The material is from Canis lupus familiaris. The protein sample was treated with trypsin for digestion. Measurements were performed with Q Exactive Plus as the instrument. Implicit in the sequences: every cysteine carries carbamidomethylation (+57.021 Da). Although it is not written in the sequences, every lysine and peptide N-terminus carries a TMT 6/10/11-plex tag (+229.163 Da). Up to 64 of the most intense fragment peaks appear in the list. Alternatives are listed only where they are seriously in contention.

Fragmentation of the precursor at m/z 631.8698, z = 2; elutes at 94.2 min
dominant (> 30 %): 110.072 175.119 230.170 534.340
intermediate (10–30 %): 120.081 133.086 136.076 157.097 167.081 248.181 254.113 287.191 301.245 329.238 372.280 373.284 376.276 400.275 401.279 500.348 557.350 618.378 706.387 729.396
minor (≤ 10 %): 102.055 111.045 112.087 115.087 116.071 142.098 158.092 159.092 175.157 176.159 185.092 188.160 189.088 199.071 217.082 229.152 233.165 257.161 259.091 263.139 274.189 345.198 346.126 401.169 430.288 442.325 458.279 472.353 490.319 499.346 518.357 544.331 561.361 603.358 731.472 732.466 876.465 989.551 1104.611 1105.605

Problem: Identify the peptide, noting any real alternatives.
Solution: VLDGN[+0.9840]FIVR
Probability: 0.99

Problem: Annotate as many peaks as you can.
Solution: intact tag = 230.170; y4 = 534.340; y1 = 175.119; Imm-F = 120.081; b5 = 729.396; b1 = 329.238; b3 = 557.350; a1 = 301.245; y6 = 706.387; y2-NH3 = 257.161; b6 = 876.465; y1-NH3 = 158.092; Imm-R-NH3 = 112.087; int(LDGN[+0.9840]) = 401.169; b7 = 989.551; y2 = 274.189; b2 = 442.325

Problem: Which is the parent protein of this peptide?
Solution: Inter-alpha-trypsin inhibitor heavy chain 4 (ITIH4, A0A8C0M760), residues 301 to 309.

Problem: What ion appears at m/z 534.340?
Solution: The peak at m/z 534.340 is y4: the last 4 residues (FIVR), charge 1+.